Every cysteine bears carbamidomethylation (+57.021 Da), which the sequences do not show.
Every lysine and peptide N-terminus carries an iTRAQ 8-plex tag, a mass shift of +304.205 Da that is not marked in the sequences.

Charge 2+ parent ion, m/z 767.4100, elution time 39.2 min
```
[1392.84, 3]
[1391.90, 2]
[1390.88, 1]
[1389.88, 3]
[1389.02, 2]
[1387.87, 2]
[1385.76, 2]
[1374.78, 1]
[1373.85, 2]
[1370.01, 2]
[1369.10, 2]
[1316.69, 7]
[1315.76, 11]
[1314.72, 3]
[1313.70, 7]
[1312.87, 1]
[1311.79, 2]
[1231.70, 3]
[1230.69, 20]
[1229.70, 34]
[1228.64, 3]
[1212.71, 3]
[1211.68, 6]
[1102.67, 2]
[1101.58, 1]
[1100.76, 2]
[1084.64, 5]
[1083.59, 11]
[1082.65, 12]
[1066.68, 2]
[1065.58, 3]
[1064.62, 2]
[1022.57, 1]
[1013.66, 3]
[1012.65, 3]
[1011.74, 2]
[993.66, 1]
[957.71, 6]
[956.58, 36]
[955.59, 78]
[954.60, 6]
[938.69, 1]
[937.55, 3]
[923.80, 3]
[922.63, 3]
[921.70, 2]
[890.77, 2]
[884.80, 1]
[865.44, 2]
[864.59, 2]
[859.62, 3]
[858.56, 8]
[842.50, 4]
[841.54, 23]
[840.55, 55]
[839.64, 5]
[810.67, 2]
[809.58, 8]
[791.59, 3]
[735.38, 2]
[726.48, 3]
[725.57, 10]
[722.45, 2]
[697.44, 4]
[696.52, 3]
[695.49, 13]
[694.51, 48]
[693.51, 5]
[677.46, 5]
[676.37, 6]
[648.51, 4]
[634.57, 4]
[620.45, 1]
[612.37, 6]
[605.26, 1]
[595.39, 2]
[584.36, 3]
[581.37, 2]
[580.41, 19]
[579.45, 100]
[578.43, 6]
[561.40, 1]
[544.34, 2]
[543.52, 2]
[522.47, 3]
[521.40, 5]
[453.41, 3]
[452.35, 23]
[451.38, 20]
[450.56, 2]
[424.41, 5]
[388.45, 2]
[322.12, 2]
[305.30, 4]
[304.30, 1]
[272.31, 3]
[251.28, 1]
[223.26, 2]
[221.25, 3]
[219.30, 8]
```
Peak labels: {"424.41": "a1", "451.38": "y1", "452.35": "b1", "453.41": "b1 13C", "522.47": "y2", "579.45": "y3", "580.41": "y3 13C", "584.36": "a2", "612.37": "b2", "694.51": "y4", "695.49": "y4 13C", "697.44": "a3", "725.57": "b3", "726.48": "b3 13C", "791.59": "y5-H2O", "809.58": "y5", "810.67": "y5 13C", "840.55": "b4", "841.54": "b4 13C", "922.63": "y6", "937.55": "b5-H2O", "938.69": "b5-H2O 13C", "955.59": "b5", "956.58": "b5 13C", "1012.65": "b6", "1082.65": "y7"}
Plausible peptides: {"FCLDN[Deamidated]GAK": 0.99}
PTMs: deamidation on N5 | Share of listed intensity explained: 63% | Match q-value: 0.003 | Protein: Phosphoglycerate kinase 1 (Pgk1, P16617) | Location: 49-56 | Precursor neutral mass: 1532.805 Da | Order not fixed by the main ion series: none

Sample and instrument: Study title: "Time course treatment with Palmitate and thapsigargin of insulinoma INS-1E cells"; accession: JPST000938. Sample source (organism): Rattus rattus. The digest was prepared with trypsin. Mass spectrometer: LTQ Orbitrap Velos. Fragmentation method: CID. Low-resolution MS/MS; allow 0.5 m/z on fragment masses.